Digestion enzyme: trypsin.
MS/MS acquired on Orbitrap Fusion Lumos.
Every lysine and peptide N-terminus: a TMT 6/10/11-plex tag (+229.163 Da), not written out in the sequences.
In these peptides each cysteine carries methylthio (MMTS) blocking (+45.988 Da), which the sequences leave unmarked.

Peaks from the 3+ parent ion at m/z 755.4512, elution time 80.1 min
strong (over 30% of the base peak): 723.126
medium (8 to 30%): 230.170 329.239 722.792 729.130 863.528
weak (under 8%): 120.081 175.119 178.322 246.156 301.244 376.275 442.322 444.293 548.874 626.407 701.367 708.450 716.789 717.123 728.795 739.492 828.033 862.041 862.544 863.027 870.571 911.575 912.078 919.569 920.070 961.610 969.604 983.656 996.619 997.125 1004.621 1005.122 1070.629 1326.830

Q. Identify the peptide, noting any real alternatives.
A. VLPSITTEILKS(ph)VVAR (prob. 0.99)

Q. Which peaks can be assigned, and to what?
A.
mz,ion
175.12,y1
230.17,intact tag
246.16,y2
301.24,a1
329.24,b1
442.32,b2
444.29,y4
548.87,y8-H3PO4^2
626.41,b4
722.79,p-H3PO4^3
739.49,b5
862.04,b12-H3PO4^2
862.54,b12-H3PO4^2 13C
863.03,y14-H3PO4^2
863.53,y14-H3PO4^2 13C
870.57,y6-H3PO4
911.58,b13-H3PO4^2
912.08,b13-H3PO4^2 13C
919.57,y15-H3PO4^2
920.07,y15-H3PO4^2 13C
983.66,y7-H3PO4
1070.63,b8
1326.83,y10-H3PO4

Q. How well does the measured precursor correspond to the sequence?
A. Compared with the calculated m/z (755.4513), the error amounts to -0.2 ppm.

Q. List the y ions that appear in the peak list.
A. y1, y2 and y4.

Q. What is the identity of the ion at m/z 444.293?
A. What appears at m/z 444.293 is y4, namely the last 4 residues (VVAR), charge 1+.

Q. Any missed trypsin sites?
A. Yes, 1: after K11.